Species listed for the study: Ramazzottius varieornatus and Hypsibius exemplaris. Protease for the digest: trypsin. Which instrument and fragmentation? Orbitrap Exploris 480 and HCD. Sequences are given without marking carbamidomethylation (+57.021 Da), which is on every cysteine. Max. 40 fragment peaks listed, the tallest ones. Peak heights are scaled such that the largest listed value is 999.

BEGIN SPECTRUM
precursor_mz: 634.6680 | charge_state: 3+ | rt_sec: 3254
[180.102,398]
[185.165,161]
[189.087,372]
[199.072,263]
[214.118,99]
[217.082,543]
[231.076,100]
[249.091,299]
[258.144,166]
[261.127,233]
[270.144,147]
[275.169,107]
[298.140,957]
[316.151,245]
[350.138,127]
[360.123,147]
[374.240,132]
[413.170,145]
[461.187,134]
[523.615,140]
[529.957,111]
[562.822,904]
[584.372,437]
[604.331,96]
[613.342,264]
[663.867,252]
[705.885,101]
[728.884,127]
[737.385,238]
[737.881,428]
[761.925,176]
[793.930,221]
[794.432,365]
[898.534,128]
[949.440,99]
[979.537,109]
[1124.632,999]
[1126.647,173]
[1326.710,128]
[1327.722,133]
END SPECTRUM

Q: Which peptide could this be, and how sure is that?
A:
1. DTVLM[+15.9949]TTPEADKPIVQK (99%)

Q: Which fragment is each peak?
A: 189.09 [a2]; 199.07 [b2-H2O]; 217.08 [b2]; 249.09 [int. M[+15.9949]T]; 258.14 [y2-NH3]; 261.13 [int. LM[+15.9949]]; 275.17 [y2]; 298.14 [b3-H2O]; 316.15 [b3]; 350.14 [int. M[+15.9949]TT]; 374.24 [y3]; 413.17 [int. PEAD]; 562.82 [y10(2+)]; 584.37 [y5]; 604.33 [y11-H2O(2+)]; 613.34 [y11(2+)]; 663.87 [y12(2+)]; 737.39 [y13(2+)]; 761.93 [y14-CH4SO(2+)]; 793.93 [y14(2+)]; 794.43 [y14(2+) isotope]; 898.53 [y8]; 1124.63 [y10]; 1326.71 [y12]; 1327.72 [y12 isotope]

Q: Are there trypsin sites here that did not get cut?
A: No missed sites.